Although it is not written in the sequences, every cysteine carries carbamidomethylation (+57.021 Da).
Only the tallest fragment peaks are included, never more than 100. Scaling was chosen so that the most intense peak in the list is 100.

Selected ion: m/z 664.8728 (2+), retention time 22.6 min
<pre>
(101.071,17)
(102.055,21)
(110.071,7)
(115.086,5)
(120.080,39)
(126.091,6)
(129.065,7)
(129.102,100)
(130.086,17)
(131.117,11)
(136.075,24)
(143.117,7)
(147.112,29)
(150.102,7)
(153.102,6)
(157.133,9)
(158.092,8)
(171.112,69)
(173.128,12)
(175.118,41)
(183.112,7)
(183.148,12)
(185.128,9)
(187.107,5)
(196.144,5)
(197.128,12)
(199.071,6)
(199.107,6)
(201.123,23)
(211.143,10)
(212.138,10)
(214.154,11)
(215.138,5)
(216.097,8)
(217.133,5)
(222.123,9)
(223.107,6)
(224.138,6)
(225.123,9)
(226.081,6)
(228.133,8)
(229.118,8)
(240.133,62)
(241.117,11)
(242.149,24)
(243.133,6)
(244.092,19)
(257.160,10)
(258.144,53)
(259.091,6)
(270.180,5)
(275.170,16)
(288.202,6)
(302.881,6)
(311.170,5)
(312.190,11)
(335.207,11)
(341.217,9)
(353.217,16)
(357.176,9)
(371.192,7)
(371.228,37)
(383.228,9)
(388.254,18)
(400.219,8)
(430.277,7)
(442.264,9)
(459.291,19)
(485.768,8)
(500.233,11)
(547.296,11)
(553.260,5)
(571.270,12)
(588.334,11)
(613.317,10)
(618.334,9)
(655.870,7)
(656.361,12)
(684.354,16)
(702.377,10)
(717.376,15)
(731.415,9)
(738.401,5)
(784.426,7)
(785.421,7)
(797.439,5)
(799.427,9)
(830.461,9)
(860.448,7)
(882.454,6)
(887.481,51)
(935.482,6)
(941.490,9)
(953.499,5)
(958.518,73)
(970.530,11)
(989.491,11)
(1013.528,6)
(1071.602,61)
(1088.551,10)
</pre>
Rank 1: (+42.01)-SKLAGLEEALQK
Confidence: moderate, 80%
Close rivals: SK(+42.01)LAGLEEALQK - very weak, 5%
Same sequence; the site is what is uncertain.
Neutral mass: 1327.731 Da
Fragment assignments for the first candidate: 101.071 imm(Q); 102.055 a1; 129.102 y1-H2O; 130.086 y1-NH3; 147.112 y1; 240.133 b2-H2O; 241.117 b2-NH3; 242.149 int(LAG); 257.160 y2-H2O; 258.144 b2; 275.170 y2; 353.217 b3-H2O; 371.192 int(AGLE); 371.228 b3; 388.254 y3; 442.264 b4; 459.291 y4; 588.334 y5; 655.870 precursor-H2O²⁺; 656.361 precursor-NH3²⁺; 717.376 y6; 830.461 y7; 887.481 y8; 941.490 b9; 958.518 y9; 1071.602 y10

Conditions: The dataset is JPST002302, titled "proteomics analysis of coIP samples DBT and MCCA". Sample source (organism): Mus musculus. Recorded for this sample: genotype: wild type; treatment: anti-MCCA antibody pull-down. The proteins had been digested by trypsin. The spectra come from Q Exactive, and fragmentation was by HCD.